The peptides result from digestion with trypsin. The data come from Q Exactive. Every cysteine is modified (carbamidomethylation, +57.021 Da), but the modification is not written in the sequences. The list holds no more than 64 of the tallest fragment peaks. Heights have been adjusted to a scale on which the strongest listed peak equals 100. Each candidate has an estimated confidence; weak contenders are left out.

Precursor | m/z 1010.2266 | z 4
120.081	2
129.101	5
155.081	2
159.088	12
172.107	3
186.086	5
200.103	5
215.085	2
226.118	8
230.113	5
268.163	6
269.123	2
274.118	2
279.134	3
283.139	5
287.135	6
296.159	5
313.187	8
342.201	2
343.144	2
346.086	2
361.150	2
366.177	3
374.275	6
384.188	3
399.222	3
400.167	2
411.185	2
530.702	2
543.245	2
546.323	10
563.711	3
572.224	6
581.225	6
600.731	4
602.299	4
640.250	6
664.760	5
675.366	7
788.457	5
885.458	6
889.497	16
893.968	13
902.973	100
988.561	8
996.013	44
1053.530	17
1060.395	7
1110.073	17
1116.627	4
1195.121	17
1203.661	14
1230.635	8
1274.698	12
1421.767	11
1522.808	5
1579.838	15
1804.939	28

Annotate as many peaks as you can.
374.28: y3; 546.32: y5; 675.37: y6; 788.46: y7; 889.50: y8; 988.56: y9; 1116.63: y10; 1203.66: y11; 1274.70: y12; 1421.77: y13; 1522.81: y14; 1579.84: y15; 1804.94: y17; 902.97: y17++; 996.01: y18++; 1053.53: y19++; 1110.07: y20++; 1195.12: y22++; 1230.64: y23++; 200.10: b2; 313.19: b3; 543.25: b5; 1060.40: b9; 129.10: y1-H2O; 893.97: y17-H2O++; 296.16: b3-NH3; 411.19: b4-NH3; 640.25: b6-H2O; 172.11: a2; 186.09: int. GQ; 226.12: int. PQ; 230.11: int. QT; 269.12: int. QTG-H2O; 283.14: int. PQG; 287.14: int. QTG; 342.20: int. LLD; 343.14: int. QMT-H2O; 346.09: int. DDD; 361.15: int. QMT; 384.19: int. PQGT; 399.22: int. GLLD; 120.08: imm. F

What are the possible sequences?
{"QAIDDDCNQTGQMTAGLLDWPQGTFASQVTLEGDKVK": 0.99}

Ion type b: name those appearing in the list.
b2, b3, b5 and b9.

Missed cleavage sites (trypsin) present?
1 skipped, after K35.

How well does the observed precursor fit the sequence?
The calculated m/z is 1010.2268, so the error is -0.2 ppm.